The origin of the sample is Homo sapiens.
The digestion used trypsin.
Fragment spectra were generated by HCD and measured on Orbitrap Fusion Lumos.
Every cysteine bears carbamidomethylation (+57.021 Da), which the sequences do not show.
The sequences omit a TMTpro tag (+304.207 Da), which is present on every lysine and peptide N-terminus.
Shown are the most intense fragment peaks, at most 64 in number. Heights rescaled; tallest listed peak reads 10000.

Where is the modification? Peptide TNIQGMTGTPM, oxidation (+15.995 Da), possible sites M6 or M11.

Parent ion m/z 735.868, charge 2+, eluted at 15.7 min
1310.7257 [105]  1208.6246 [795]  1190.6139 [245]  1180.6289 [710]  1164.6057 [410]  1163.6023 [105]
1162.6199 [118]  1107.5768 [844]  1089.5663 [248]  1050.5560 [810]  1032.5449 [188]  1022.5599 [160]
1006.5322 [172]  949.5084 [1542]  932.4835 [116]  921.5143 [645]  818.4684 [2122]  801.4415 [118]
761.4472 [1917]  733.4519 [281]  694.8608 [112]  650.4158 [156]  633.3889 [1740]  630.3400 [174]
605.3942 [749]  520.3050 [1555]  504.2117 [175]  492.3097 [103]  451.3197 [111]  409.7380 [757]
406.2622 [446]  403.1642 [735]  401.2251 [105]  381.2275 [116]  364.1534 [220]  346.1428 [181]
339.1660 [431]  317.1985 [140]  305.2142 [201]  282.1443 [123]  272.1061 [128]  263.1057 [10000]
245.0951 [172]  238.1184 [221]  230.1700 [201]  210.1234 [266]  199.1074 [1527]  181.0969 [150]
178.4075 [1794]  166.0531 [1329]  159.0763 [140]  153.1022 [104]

The evidence from y1 at 166.0531, y2 at 263.1057 and b6 at 949.5084 fits M11 and not M6. Result: site M11, TNIQGMTGTPM[Oxidation].

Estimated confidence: 99%
Labelled peaks: 159.0763: TG internal; 166.0531: y1; 199.1074: y2-CH4SO; 245.0951: y2-H2O; 263.1057: y2; 305.2142: intact tag; 346.1428: y3-H2O; 364.1534: y3; 403.1642: y4-H2O; 406.2622: b1; 492.3097: a2; 504.2117: y5-H2O; 520.3050: b2; 605.3942: a3; 633.3889: b3; 733.4519: a4; 761.4472: b4; 801.4415: b5-NH3; 818.4684: b5; 921.5143: a6; 932.4835: b6-NH3; 949.5084: b6; 1022.5599: a7; 1032.5449: b7-H2O; 1050.5560: b7; 1089.5663: b8-H2O; 1107.5768: b8; 1180.6289: a9; 1190.6139: b9-H2O; 1208.6246: b9